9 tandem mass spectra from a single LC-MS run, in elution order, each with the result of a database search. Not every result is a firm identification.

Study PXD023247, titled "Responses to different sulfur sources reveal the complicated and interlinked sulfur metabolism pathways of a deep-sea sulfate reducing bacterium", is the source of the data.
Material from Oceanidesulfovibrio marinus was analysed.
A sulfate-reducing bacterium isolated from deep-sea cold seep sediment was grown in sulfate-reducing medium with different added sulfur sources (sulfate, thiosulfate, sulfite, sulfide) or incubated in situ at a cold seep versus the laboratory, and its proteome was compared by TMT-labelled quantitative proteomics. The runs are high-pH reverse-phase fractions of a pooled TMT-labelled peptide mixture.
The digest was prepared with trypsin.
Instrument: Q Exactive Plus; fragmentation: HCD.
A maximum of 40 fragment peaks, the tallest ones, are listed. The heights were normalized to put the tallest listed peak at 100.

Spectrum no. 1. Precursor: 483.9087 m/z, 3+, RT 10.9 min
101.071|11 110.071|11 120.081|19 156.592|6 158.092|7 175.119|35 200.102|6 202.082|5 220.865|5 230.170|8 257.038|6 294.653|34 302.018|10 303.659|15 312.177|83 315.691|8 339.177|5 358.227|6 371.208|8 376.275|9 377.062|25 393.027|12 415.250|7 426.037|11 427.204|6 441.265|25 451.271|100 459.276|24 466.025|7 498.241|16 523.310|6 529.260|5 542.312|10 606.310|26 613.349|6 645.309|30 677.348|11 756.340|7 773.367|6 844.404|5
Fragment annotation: {"175.119": "y1", "312.177": "y2", "156.592": "y2^2", "427.204": "y3", "498.241": "y4", "645.309": "y5", "773.367": "y6", "844.404": "y7", "358.227": "b2", "459.276": "b3", "606.310": "b4", "677.348": "b5", "158.092": "y1-17", "756.340": "y6-17", "441.265": "b3-18", "542.312": "b4-64", "613.349": "b5-64", "200.102": "internal AQ", "101.071": "Q immonium", "110.071": "H immonium", "120.081": "F immonium", "230.170": "cleaved tag"}
First choice: [TMT6plex]-GATM[Oxidation]AQFADHR (0.99)
Modified residues: a TMT 6/10/11-plex tag on the N-terminus and oxidation on M4
Precursor error: +0.6 ppm
Explained intensity: 57%
Specificity: one end was not made by the enzyme

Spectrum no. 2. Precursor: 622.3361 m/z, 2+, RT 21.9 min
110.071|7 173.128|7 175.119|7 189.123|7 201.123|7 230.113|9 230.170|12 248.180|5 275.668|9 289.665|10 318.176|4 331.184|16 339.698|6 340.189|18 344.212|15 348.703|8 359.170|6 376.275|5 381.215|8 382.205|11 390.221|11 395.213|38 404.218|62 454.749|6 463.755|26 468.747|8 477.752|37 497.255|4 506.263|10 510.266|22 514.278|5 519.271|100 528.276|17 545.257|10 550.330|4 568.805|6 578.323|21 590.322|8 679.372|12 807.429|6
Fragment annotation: {"189.123": "y2", "344.212": "b1", "578.323": "b3", "679.372": "b4", "340.189": "b4^2", "807.429": "b5", "404.218": "b5^2", "477.752": "b6^2", "528.276": "b7^2", "331.184": "b4-18^2", "395.213": "b5-18^2", "468.747": "b6-18^2", "519.271": "b7-18^2", "568.805": "b8-18^2", "550.330": "a3", "173.128": "internal TV-28", "201.123": "internal TV", "230.113": "internal TQ", "110.071": "H immonium", "230.170": "cleaved tag"}
First choice: [TMT6plex]-NPHTQFTVA (0.98)
Modified residues: a TMT 6/10/11-plex tag on the N-terminus
Precursor error: +1.3 ppm
Explained intensity: 69%
Specificity: one end was not made by the enzyme

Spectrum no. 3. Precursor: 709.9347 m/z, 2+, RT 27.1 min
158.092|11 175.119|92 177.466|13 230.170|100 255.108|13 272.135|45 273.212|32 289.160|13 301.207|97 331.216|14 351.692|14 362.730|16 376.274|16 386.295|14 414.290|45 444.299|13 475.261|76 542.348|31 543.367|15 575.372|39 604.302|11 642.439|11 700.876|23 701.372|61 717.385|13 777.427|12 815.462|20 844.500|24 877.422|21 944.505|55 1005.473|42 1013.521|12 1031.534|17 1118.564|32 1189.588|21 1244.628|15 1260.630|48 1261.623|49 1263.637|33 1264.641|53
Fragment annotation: {"376.274": "y1", "575.372": "y3", "777.427": "y5", "331.216": "b1", "444.299": "b2", "543.367": "b3", "642.439": "b4", "844.500": "b6", "230.170": "cleaved tag"}
First choice: [TMT6plex]-TLVVSN[Deamidated]AQK[TMT6plex] (0.75)

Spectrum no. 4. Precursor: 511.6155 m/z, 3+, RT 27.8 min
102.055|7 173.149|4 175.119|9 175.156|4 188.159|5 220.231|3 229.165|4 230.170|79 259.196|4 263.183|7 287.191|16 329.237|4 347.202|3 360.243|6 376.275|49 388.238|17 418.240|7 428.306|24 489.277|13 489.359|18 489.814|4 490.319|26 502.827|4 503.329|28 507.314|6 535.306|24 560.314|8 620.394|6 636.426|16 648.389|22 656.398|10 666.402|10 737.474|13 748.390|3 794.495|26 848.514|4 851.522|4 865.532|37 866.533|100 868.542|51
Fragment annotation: {"175.119": "y1", "347.202": "y3", "418.240": "y4", "489.277": "y5", "560.314": "y6", "748.390": "y8", "329.237": "b1", "428.306": "b2", "656.398": "b4", "102.055": "E immonium", "230.170": "cleaved tag"}
First choice: [TMT6plex]-VVPMESTAAAATR (0.90)
Modified residues: a TMT 6/10/11-plex tag on the N-terminus
Precursor error: +1.0 ppm
Explained intensity: 25%
Specificity: one end was not made by the enzyme

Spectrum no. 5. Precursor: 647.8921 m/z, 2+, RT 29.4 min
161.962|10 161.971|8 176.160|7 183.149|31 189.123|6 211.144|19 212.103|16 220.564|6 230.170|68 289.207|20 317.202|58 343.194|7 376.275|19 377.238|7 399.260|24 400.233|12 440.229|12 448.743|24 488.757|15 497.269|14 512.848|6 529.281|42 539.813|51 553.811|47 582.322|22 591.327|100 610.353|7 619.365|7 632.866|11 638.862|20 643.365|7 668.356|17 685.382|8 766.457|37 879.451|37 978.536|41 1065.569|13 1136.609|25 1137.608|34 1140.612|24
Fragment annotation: {"376.275": "y1", "377.238": "b1", "230.170": "cleaved tag"}
First choice: [TMT6plex]-FTSSGPIK[TMT6plex] (0.25)

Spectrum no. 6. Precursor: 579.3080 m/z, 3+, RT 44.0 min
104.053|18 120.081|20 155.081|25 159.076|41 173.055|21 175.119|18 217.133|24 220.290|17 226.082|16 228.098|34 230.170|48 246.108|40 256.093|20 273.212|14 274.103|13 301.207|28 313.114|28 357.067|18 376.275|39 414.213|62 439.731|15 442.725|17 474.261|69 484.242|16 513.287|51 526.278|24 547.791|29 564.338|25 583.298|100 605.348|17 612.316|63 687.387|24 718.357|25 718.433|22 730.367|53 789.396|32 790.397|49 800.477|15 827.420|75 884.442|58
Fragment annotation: none
First choice: no confident match

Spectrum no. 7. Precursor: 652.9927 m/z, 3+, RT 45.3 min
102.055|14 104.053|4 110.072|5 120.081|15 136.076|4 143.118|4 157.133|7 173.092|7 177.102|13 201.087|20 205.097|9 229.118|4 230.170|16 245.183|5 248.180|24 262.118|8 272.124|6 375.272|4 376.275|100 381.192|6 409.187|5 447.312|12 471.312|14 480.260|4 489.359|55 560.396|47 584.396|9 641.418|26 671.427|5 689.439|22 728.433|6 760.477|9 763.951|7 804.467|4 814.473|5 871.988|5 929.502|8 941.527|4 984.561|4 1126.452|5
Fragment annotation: {"376.275": "y1", "489.359": "y2", "245.183": "y2^2", "560.396": "y3", "689.439": "y4", "760.477": "y5", "205.097": "b2", "262.118": "b3", "409.187": "b4", "1126.452": "b11", "671.427": "y4-18", "177.102": "a2", "381.192": "a4", "173.092": "internal AE-28", "201.087": "internal AE", "229.118": "internal VE", "272.124": "internal AAE", "102.055": "E immonium", "104.053": "M immonium", "120.081": "F immonium", "230.170": "cleaved tag"}
First choice: GFGFVEMDDAGAAEAIK[TMT6plex] (0.99)
Modified residues: a TMT 6/10/11-plex tag on K17
Precursor error: +3.1 ppm
Explained intensity: 71%

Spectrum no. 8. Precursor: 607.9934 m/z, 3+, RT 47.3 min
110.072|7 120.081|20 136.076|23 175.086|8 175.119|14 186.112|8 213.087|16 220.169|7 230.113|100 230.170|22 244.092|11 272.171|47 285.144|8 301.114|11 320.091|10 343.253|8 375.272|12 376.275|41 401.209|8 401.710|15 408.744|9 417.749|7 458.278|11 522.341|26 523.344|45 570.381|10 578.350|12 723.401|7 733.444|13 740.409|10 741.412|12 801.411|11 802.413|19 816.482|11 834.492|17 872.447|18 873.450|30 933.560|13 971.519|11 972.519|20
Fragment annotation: {"230.113": "y2", "343.253": "b1", "570.381": "b4", "733.444": "b5", "834.492": "b6", "933.560": "b7", "213.087": "y2-17", "816.482": "b6-18", "301.114": "internal QDG", "320.091": "internal DGM[Oxidation]", "136.076": "Y immonium", "230.170": "cleaved tag"}
First choice: [TMT6plex]-IIGGYTVQDGM[Oxidation]IVPN (0.90)
Modified residues: a TMT 6/10/11-plex tag on the N-terminus and oxidation on M11
Precursor error: +2.1 ppm
Explained intensity: 36%
Specificity: one end was not made by the enzyme

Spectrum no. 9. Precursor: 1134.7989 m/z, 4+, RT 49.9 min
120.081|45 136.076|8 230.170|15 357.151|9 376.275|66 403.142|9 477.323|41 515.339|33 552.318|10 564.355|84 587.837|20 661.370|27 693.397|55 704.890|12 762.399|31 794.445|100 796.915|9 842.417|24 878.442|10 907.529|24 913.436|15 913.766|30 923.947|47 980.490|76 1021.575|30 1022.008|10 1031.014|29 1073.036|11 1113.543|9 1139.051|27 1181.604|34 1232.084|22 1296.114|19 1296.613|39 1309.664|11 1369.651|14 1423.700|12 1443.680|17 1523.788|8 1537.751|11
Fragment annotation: {"376.275": "y1", "477.323": "y2", "564.355": "y3", "693.397": "y4", "794.445": "y5", "907.529": "y6", "1021.575": "y7", "1181.604": "y8", "1309.664": "y9", "1423.700": "y10", "1537.751": "y11", "552.318": "b5^2", "587.837": "b6^2", "661.370": "b7^2", "704.890": "b8^2", "1523.788": "b9", "762.399": "b9^2", "842.417": "b10^2", "923.947": "b11^2", "980.490": "b12^2", "1031.014": "b13^2", "1139.051": "b15^2", "1232.084": "b17^2", "1296.114": "b18^2", "1369.651": "b19^2", "1022.008": "b13-18^2", "357.151": "internal NNQ", "403.142": "internal NQC[Carbamidomethyl]", "120.081": "F immonium", "136.076": "Y immonium", "230.170": "cleaved tag", "1296.613": "b18^2 M+1"}
First choice: [TMT6plex]-K[TMT6plex]C[Carbamidomethyl]EINAFSDC[Carbamidomethyl]YLTTDGEQFFLNNQC[Carbamidomethyl]NLTESTK[TMT6plex] isolated at M+1 (0.65); [TMT6plex]-K[TMT6plex]C[Carbamidomethyl]EINAFSDC[Carbamidomethyl]YLTTDGEQFFLN[Deamidated]NQC[Carbamidomethyl]NLTESTK[TMT6plex] (0.15); [TMT6plex]-K[TMT6plex]C[Carbamidomethyl]EINAFSDC[Carbamidomethyl]YLTTDGEQ[Deamidated]FFLNNQC[Carbamidomethyl]NLTESTK[TMT6plex] (0.10)
Deamidation and a 13C precursor both add about 1 Da.